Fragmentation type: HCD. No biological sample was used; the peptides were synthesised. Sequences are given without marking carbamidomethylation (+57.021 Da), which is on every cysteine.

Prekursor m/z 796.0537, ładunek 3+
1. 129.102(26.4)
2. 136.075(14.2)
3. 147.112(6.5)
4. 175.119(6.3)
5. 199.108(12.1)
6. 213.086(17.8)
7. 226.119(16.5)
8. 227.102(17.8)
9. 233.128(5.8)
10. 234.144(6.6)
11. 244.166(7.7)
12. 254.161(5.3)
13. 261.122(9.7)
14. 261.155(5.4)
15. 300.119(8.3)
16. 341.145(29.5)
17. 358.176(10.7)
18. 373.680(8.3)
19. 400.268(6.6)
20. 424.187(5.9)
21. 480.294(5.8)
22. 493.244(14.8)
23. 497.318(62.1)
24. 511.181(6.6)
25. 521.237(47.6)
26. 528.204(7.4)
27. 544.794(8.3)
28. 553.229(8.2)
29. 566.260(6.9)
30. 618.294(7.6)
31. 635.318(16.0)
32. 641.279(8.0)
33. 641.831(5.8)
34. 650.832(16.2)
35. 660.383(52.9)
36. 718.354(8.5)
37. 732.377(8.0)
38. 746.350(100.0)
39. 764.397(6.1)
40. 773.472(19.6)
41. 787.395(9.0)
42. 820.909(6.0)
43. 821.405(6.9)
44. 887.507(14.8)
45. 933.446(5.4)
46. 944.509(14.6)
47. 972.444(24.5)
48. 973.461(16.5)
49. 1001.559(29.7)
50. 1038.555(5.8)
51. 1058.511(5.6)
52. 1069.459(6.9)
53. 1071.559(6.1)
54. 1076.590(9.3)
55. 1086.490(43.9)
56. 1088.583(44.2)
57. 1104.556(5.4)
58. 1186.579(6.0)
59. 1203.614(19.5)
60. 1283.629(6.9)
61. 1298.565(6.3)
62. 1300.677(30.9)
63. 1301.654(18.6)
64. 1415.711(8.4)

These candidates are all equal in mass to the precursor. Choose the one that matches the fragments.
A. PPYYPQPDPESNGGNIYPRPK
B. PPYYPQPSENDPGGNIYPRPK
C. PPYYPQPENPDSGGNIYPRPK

Option C. Matched b and y ions per candidate: 14 for A, 14 for B and 22 for C.

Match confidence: 99%
Fragment annotation: 746.350 (b6), 497.318 (y4), 660.383 (y5), 521.237 (b4), 1088.583 (y10), 1086.490 (b9), 1300.677 (y12), 1001.559 (y9), 341.145 (internal PEN), 129.102 (y1-H2O), 972.444 (b8), 773.472 (y6), 1203.614 (y11), 227.102 (internal PE), 213.086 (internal PD), 226.119 (internal PQ), 650.832 (y12++), 887.507 (y7), 493.244 (a4), 136.075 (imm Y), 199.108 (internal PE-CO), 358.176 (b3), 261.122 (internal PY), 718.354 (a6), 544.794 (y10++), 300.119 (internal PDS), 553.229 (internal PENPD), 244.166 (y2), 618.294 (b5), 528.204 (internal PDSGGN), 1069.459 (b9-NH3), 1283.629 (y12-NH3), 566.260 (internal PQPEN), 821.405 (y15++ 13C), 400.268 (y3), 147.112 (y1), 1298.565 (b11), 1071.559 (y10-NH3), 820.909 (y15++), 1186.579 (y11-NH3), 424.187 (internal PYY), 233.128 (internal PY-CO), 480.294 (y4-NH3), 641.831 (y12-H2O++), 933.446 (y17++), 254.161 (internal PR)